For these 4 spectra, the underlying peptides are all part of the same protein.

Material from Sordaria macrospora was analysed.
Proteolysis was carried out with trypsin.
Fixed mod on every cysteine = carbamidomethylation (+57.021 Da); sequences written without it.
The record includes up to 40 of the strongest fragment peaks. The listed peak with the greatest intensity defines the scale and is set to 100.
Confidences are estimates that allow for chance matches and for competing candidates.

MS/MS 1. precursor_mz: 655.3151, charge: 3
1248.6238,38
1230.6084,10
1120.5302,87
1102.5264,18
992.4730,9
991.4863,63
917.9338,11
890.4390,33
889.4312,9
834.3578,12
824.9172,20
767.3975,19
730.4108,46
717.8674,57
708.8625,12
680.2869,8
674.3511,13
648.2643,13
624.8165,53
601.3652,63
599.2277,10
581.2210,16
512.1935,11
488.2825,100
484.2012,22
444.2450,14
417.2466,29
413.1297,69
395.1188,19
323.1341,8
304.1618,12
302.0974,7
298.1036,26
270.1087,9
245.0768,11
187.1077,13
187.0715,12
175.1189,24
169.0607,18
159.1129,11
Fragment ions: 175.1189 y1 +R, 304.1618 y2 +E, 417.2466 y3 +I, 488.2825 y4 +A, 601.3652 y5 +I, 730.4108 y6 +E, 890.4390 y7 +C, 991.4863 y8 +T, 1120.5302 y9 +E, 1248.6238 y10 +K, 624.8165 y10^2, 674.3511 y11^2 +V, 717.8674 y12^2 +S, 767.3975 y13^2 +V, 824.9172 y14^2 +D, 889.4312 y15^2 +E, 187.0715 b2 +EG, 1102.5264 y9-H2O, 1230.6084 y10-H2O, 708.8625 y12-H2O^2, 169.0607 b2-H2O, 298.1036 b3-H2O, 413.1297 b4-H2O, 512.1935 b5-H2O, 599.2277 b6-H2O, 159.1129 internal-VS-CO, 187.1077 internal-VS, 245.0768 internal-ED, 302.0974 internal-GED, 444.2450 internal-SVKE
Candidate sequences:
  EGEDVSVKETCEIAIER (99%)

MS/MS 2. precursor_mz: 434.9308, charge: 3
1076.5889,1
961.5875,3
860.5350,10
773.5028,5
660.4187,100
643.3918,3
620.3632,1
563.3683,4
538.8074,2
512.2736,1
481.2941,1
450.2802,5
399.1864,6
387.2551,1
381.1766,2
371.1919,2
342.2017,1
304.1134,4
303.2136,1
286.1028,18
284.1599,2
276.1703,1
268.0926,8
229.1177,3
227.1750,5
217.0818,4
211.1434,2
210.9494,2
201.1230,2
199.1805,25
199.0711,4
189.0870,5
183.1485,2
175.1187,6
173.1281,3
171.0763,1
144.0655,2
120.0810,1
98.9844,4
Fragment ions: 175.1187 y1 +R, 303.2136 y2 +K, 450.2802 y3 +F, 563.3683 y4 +L, 660.4187 y5 +P, 773.5028 y6 +I, 387.2551 y6^2, 860.5350 y7 +S, 961.5875 y8 +T, 481.2941 y8^2, 538.8074 y9^2 +D, 227.1750 b2 +LL, 342.2017 b3 +D, 643.3918 y5-NH3, 512.2736 b5-H2O, 199.1805 a2, 171.0763 internal-TS-H2O, 173.1281 internal-SI-CO, 183.1485 internal-IP-CO, 189.0870 internal-TS, 199.0711 internal-DT-H2O, 201.1230 internal-SI, 211.1434 internal-IP, 217.0818 internal-DT, 229.1177 internal-LD, 276.1703 internal-FK, 286.1028 internal-DTS-H2O, 304.1134 internal-DTS, 120.0810 immonium F
Candidate sequences:
  LLDTSIPLFKR (99%)

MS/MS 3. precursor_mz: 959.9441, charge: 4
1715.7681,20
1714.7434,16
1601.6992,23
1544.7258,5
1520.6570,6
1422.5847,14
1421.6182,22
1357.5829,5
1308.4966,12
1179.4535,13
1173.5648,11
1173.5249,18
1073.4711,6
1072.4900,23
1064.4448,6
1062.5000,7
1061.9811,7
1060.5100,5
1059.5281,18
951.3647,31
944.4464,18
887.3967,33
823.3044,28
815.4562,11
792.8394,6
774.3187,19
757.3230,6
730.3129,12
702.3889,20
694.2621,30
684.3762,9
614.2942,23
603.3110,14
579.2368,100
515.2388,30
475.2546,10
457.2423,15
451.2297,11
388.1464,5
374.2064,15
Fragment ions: 579.2368 y4, 694.2621 y5 +D, 823.3044 y6 +E, 951.3647 y7 +Q, 1064.4448 y8 +L, 1179.4535 y9 +D, 1308.4966 y10 +E, 1421.6182 y11 +L, 1520.6570 y12 +V, 1061.9811 y17^2, 451.2297 b4, 614.2942 b5 +Y, 774.3187 b6 +C, 887.3967 b7 +L, 944.4464 b8 +G, 1072.4900 b9 +Q, 1173.5249 b10 +T, 730.3129 b13^2 +GND, 1601.6992 b15 +AA, 515.2388 y4-CH4SO, 757.3230 b14-NH3^2, 792.8394 b15-NH3^2, 374.2064 internal-IPY, 388.1464 internal-TGND, 475.2546 internal-PYLT, 603.3110 internal-PYLTQ
Candidate sequences:
  HELAYCLGQTGNDAAIPYLTQVLEDLQEDPM(ox)CR (99%)

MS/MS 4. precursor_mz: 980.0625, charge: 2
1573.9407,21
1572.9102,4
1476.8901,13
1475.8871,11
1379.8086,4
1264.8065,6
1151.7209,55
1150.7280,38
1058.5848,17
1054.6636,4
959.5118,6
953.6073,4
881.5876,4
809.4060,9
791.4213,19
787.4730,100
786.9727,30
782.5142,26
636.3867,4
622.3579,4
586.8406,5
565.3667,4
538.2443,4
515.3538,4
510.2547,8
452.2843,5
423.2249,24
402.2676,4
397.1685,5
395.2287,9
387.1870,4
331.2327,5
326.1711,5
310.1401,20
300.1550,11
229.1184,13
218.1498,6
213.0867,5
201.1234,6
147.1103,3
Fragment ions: 147.1103 y1 +K, 218.1498 y2 +A, 331.2327 y3 +L, 402.2676 y4 +A, 515.3538 y5 +L, 782.5142 y8 +PAV, 881.5876 y9 +V, 1150.7280 y12 +PTA, 1475.8871 y15 +PDL, 1572.9102 y16 +P, 786.9727 y16^2, 229.1184 b2 +DL, 300.1550 b3 +A, 387.1870 b4 +S, 809.4060 b8, 201.1234 a2, 310.1401 internal-PPD, 326.1711 internal-PDL, 397.1685 internal-SPPD, 423.2249 internal-PPDL, 452.2843 internal-PAVLA, 565.3667 internal-PAVLAL, 1476.8901 y15 13C
Candidate sequences:
  DLASPPDLPTAVPAVLALAK (99%)

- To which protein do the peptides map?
  Deoxyhypusine hydroxylase (LIA1, A0A8S9A426).

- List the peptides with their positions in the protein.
  HELAYCLGQTGNDAAIPYLTQVLEDLQEDPMCR (62-94), EGEDVSVKETCEIAIER (120-136), LLDTSIPLFKR (180-190), DLASPPDLPTAVPAVLALAK (199-218).

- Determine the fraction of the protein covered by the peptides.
  Out of 324 residues, 81; that is 25%.